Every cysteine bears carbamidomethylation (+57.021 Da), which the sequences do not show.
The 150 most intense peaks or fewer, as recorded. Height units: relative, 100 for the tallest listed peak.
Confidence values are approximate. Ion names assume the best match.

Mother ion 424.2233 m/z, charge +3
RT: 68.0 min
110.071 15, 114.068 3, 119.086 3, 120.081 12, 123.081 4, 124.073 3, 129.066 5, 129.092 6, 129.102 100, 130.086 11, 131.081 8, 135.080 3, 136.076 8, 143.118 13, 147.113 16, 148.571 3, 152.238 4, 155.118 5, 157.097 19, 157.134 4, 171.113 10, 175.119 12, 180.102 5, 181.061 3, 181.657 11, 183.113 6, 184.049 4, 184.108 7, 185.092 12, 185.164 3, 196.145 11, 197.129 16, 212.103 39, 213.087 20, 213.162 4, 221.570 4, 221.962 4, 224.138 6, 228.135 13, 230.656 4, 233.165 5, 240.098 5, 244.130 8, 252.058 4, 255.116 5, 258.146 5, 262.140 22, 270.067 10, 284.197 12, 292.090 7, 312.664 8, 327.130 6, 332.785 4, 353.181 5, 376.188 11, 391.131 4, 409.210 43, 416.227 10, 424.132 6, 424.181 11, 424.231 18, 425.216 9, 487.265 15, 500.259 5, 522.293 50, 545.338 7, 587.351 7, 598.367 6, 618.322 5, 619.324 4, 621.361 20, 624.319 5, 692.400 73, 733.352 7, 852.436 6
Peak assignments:
175.119 y1 +R
416.227 y4 +GPS
487.265 y5 +A
244.130 y5++
624.319 y6 +H
312.664 y6++
852.436 y8 +DL
500.259 y9++ +F
131.081 a2
110.071 imm(H)
120.081 imm(F)
Likeliest peptide: SAIFDLHAGPSR, probability 0.90
Modified residues: none
Calculated monoisotopic mass: 1269.6466 Da
Share of listed intensity explained: 12%
Backbone bonds with an ion: 6 of 11
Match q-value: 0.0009
Protein: Oxygen sensor histidine kinase response regulator DosT (dosT, P9WGK1)
Position in protein: 438-449
Organism: Mycobacterium tuberculosis
Precursor neutral mass: 1269.648 Da
Order not shown by the fragments: S1-I3, D5-L6, G9-S11
Likely also present: GVAVIFDK (2+), giving y1 147.113, b2 157.097, b3 228.135, y2 262.140, y3 409.210, y4 522.293, y5 621.361, y6 692.400

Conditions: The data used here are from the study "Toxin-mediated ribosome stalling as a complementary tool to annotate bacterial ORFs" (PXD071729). The sample comes from Mycobacterium tuberculosis H37Rv. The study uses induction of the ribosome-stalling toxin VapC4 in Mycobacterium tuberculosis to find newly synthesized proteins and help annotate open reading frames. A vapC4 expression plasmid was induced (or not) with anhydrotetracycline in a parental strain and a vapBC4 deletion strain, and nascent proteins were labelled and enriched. Digestion of the proteins employed trypsin. Mass spectrometer: Orbitrap Eclipse.